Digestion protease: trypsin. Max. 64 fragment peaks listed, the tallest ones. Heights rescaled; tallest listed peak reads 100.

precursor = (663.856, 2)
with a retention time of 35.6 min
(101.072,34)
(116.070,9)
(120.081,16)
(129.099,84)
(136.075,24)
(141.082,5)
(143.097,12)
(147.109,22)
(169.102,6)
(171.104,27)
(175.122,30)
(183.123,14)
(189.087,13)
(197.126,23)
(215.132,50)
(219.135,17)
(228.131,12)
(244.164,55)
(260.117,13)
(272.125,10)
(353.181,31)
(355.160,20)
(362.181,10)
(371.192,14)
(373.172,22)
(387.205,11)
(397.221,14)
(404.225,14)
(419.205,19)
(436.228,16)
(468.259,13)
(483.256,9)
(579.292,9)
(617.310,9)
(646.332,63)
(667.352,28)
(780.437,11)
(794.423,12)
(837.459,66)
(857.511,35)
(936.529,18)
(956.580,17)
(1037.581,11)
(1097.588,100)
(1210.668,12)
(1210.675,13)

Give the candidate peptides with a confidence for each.
STTTVGLAQALGAH
Estimated confidence: 99%
Other possibilities: none

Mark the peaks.
- 397.221: y4
- 468.259: y5
- 667.352: y7
- 780.437: y8
- 837.459: y9
- 936.529: y10
- 1037.581: y11
- 189.087: b2
- 579.292: y6-NH3
- 272.125: b3-H2O
- 373.172: b4-H2O
- 101.072: Imm-Q